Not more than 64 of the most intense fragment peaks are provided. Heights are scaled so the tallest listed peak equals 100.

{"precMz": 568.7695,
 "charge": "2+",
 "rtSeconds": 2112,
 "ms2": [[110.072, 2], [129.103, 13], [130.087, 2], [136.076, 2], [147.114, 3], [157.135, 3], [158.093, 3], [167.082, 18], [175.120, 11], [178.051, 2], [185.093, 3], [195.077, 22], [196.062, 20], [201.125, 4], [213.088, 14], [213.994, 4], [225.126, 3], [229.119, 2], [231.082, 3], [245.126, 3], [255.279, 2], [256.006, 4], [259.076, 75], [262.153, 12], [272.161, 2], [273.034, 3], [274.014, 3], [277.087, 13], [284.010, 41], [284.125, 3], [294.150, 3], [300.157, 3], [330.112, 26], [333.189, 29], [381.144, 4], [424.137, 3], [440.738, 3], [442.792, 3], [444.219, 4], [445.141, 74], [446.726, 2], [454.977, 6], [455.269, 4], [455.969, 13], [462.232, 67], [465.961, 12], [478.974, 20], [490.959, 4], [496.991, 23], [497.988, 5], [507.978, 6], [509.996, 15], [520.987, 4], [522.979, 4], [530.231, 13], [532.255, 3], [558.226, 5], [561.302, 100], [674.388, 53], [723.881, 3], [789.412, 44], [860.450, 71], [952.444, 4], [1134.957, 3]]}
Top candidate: EM(ox)ADIVEASR
Match confidence: 0.99
Lower-ranked matches: none in contention
Mods: oxidation on M2
Chemical formula: C45H77N13O19S
Theoretical neutral mass: 1135.5179 Da
Precursor mass error: +5.7 ppm
Explained intensity: 66%
Bonds covered: 8 of 9
Species: Homo sapiens
Stretches of unproven order: E1-M2
Assignments: 175.120 (y1), 262.153 (y2), 333.189 (y3), 462.232 (y4), 561.302 (y5), 674.388 (y6), 789.412 (y7), 860.450 (y8), 277.087 (b2), 158.093 (y1-17), 245.126 (y2-17), 444.219 (y4-18), 213.088 (b2-64), 259.076 (b2-18), 284.125 (b3-64), 330.112 (b3-18), 445.141 (b4-18), 558.226 (b5-18), 201.125 (DI-28 internal), 229.119 (DI internal), 300.157 (ADI internal)

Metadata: The sample was prepared from Homo sapiens. Peptides were produced with trypsin as the protease. Spectra were acquired by HCD fragmentation.